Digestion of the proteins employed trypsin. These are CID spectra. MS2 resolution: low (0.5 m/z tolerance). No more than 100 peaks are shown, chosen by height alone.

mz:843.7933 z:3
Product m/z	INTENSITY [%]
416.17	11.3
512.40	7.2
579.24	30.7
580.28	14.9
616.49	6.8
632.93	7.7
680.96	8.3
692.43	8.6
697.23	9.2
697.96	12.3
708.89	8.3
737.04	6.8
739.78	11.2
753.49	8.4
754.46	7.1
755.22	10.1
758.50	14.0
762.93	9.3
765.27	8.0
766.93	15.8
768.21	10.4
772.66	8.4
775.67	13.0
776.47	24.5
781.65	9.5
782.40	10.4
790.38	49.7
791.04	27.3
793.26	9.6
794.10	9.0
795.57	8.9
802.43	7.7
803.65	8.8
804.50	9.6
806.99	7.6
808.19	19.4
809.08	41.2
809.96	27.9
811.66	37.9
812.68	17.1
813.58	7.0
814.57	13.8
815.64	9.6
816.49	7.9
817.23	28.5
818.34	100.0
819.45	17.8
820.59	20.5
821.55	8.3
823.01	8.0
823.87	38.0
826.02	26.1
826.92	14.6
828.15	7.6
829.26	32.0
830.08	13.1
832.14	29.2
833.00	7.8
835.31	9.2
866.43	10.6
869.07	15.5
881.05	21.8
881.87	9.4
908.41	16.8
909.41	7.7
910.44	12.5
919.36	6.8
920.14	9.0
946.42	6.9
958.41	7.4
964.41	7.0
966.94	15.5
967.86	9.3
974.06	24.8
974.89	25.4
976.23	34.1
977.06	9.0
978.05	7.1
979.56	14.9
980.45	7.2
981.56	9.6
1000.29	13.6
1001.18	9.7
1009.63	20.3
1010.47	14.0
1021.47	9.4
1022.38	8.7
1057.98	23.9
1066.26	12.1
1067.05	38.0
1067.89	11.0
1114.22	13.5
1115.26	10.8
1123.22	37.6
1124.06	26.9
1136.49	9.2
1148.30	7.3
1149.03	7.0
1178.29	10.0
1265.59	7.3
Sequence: LRELPSGLLDGLEDLDTLYLQR - 99%
Modifications: none
Calculated mass: 2528.3486 Da
Mass error: +3.7 ppm
Explained intensity: 23%
Cleavages seen: 15 of 21
Measured neutral mass: 2528.358 Da
Order not shown by the fragments: L1-E3, P5-G7, D10-L12
Identified fragments: {"811.66": "b15++", "976.23": "b18++", "579.24": "y4", "1009.63": "y18++", "908.41": "y7", "869.07": "b16++", "580.28": "y4 13C", "979.56": "b9", "1114.22": "b20++", "1066.26": "y19++", "416.17": "y3", "866.43": "b8", "755.22": "b14++", "1178.29": "b21++", "793.26": "y6", "1021.47": "y8", "1136.49": "y9", "692.43": "y5", "753.49": "b7", "632.93": "b12++", "909.41": "y7 13C", "802.43": "b15-H2O++", "1265.59": "y10", "980.45": "b9 13C", "512.40": "b4", "919.36": "b17++"}